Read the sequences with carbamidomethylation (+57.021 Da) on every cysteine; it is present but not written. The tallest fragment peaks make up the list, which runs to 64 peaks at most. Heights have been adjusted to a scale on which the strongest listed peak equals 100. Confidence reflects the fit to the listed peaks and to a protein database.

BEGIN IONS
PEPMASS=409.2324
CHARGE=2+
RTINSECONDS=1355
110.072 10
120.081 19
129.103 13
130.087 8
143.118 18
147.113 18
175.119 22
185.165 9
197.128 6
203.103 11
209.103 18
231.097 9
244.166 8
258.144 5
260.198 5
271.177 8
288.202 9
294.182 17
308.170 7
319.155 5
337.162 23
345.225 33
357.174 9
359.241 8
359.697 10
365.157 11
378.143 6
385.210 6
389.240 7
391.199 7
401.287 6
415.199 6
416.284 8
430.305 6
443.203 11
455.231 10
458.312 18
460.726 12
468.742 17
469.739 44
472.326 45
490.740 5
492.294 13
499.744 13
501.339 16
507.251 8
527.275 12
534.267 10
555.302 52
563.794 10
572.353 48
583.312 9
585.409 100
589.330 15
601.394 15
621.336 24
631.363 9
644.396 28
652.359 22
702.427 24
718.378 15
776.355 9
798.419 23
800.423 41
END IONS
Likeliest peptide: VPEFGLR
Posterior probability: 0.99
Formula: C38H60N10O10 | Precursor error: +1.0 ppm | Matched intensity: 16% | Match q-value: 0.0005 | Protein match: MI domain-containing protein (PPAR00522_LOCUS3329, A0A7S0UMT9) | Residues: 327-333 | Measured neutral mass: 816.450 Da
Assigned peaks: {"345.225": "y3", "621.336": "y5", "175.119": "y1", "120.081": "imm. F", "718.378": "y6", "492.294": "y4", "455.231": "b4-H2O", "359.697": "y6^2", "288.202": "y2", "271.177": "y2-NH3", "197.128": "b2"}

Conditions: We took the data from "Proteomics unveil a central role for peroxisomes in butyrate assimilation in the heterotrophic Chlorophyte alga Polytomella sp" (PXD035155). The sample analysed here came from Polytomella sp. SAG 198.80. Proteolysis was carried out with trypsin. Instrument = Q Exactive HF.